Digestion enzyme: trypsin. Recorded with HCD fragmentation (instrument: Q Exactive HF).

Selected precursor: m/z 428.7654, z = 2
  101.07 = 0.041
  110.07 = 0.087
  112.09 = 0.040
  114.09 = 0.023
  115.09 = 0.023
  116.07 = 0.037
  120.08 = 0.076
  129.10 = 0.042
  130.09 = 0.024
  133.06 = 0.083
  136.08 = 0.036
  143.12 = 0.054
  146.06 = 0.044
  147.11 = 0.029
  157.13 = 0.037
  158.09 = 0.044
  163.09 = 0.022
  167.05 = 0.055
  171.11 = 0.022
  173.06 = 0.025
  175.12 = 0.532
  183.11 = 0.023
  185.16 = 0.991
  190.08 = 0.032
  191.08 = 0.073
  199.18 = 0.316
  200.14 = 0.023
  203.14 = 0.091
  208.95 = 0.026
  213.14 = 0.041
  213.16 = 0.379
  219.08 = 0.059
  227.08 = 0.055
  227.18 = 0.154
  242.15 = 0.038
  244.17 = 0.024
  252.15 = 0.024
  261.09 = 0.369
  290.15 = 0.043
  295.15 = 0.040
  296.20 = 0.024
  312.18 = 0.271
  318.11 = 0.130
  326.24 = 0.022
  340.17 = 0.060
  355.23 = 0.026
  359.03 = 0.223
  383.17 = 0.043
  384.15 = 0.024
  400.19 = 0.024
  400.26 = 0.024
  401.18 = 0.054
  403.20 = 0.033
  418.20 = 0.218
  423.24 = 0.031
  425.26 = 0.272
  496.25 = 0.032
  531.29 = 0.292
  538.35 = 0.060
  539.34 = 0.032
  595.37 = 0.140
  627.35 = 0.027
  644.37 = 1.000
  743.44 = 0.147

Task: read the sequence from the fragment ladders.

The precursor m/z of 428.7654 at charge 2+ translates to a neutral mass of 855.516 Da.

y fragments, read from the C-terminus, starting with one water and one proton (19.018):
y1 175.12: +156.10 = R
y2 290.15: +115.03 = D
y3 418.20: +128.05 = Q
y4 531.29: +113.09 = L/I
y5 644.37: +113.08 = L/I
y6 743.44: +99.07 = V
Mass difference, last y ion to MH+: 113.08 = L/I

The b ladder begins at 1.007 (a proton) and is read from the N-terminus:
b2 213.16: +212.15 = a gap consistent with L/I + V
b3 326.24: +113.08 = L/I

The peptide in the match is LVLIQDR, at 855.518 Da by calculation. Note that the steps do not separate L from I.

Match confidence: 0.99
Peak labels: 175.12 [y1] | 290.15 [y2] | 418.20 [y3] | 531.29 [y4] | 644.37 [y5] | 743.44 [y6] | 213.16 [b2] | 326.24 [b3] | 158.09 [y1-NH3] | 400.19 [y3-H2O] | 401.18 [y3-NH3] | 627.35 [y5-NH3] | 185.16 [a2] | 199.18 [internal LI-CO] | 227.18 [internal LI] | 242.15 [internal IQ] | 355.23 [internal LIQ] | 101.07 [imm(Q)] | 112.09 [imm(R-NH3)]